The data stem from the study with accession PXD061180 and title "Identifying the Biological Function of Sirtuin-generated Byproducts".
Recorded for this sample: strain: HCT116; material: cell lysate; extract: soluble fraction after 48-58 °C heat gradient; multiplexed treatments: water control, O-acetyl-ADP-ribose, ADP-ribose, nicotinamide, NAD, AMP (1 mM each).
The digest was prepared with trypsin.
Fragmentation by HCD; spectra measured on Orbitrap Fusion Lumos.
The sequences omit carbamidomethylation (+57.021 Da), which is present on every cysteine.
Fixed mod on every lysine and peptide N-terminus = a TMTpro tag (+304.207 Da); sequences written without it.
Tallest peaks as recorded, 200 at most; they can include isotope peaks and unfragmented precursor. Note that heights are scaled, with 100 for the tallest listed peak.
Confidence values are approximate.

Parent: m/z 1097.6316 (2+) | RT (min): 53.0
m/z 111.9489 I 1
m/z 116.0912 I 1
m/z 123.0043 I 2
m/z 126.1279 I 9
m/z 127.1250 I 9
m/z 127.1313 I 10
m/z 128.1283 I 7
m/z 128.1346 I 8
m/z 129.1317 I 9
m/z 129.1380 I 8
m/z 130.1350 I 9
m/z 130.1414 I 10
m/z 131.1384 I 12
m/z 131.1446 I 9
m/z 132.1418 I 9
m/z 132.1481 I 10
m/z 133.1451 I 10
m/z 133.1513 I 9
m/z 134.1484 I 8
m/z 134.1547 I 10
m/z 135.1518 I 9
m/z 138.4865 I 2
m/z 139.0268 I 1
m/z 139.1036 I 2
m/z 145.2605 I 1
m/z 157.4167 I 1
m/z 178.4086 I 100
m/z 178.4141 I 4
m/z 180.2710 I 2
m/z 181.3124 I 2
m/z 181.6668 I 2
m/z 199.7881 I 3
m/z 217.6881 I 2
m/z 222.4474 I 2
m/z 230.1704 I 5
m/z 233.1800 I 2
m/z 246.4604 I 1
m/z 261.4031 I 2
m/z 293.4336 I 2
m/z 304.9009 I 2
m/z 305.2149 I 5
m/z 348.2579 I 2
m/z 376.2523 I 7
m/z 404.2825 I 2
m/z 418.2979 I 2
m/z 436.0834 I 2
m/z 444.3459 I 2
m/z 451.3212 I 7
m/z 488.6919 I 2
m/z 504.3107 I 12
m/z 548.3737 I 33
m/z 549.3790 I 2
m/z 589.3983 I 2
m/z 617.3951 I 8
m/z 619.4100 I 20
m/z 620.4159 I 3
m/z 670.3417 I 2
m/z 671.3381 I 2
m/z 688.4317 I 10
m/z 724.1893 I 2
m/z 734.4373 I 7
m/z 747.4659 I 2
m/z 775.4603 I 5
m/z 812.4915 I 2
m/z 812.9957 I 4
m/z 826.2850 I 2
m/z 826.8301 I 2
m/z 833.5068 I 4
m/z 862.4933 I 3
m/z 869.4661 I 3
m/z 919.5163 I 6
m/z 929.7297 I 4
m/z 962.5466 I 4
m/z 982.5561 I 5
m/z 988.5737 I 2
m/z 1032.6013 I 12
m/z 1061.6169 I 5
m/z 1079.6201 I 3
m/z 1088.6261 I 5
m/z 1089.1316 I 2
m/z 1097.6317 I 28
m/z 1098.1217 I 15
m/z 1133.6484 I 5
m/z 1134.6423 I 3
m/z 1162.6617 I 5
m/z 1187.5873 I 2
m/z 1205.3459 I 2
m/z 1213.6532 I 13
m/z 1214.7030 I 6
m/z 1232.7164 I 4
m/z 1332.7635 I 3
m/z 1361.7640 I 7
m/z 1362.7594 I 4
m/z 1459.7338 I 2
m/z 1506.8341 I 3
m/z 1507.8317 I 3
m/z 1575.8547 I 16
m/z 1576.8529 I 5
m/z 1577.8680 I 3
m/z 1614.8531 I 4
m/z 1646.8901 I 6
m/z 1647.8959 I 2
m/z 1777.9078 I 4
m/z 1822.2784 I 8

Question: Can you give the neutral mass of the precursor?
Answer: It is 2193.249 Da, since (m/z − 1.00728) × 2 gives that value.

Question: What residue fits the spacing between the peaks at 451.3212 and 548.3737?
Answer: For a gap of 97.0525, the match is proline (P), with residue mass 97.0528.

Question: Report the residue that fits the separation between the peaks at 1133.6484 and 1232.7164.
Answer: Spacing 99.0680 -> valine (V), residue mass 99.0684.

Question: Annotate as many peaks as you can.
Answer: 548.3737 [y2], 1097.6317 [parent 2+], 619.4100 [y3], 1575.8547 [b13], 131.1384 [reporter], 504.3107 [b2], 1032.6013 [b8], 688.4317 [b4], 127.1313 [reporter], 130.1414 [reporter], 132.1481 [reporter], 134.1547 [reporter], 133.1451 [reporter], 127.1250 [reporter], 135.1518 [reporter], 133.1513 [reporter], 126.1279 [reporter], 130.1350 [reporter], 129.1317 [reporter], 131.1446 [reporter], 132.1418 [reporter], 128.1346 [reporter], 134.1484 [reporter], 617.3951 [b3], 129.1380 [reporter], 128.1283 [reporter], 376.2523 [b1], 1361.7640 [b11], 734.4373 [y4], 451.3212 [y1], 1214.7030 [b10-H2O], 1646.8901 [b14], 919.5163 [b7], 1088.6261 [parent-H2O 2+], 1162.6617 [y8], 305.2149 [tag ion], 1133.6484 [b9], 1576.8529 [b13 iso1], 775.4603 [b5], 1061.6169 [y7], 962.5466 [y6], 833.5068 [y5], 1232.7164 [b10], 1362.7594 [b11 iso1], 862.4933 [b6], 1577.8680 [b13 iso2], 620.4159 [y3 iso1], 1507.8317 [y12 iso1], 1506.8341 [y12], 1134.6423 [b9 iso1], 1332.7635 [y10], 348.2579 [a1], 1647.8959 [b14 iso1], 1089.1316 [parent-H2O 2+ iso1], 549.3790 [y2 iso1], 589.3983 [a3], 747.4659 [a5]

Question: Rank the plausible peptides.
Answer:
* AQIASSGLTVEVDAPK - 99%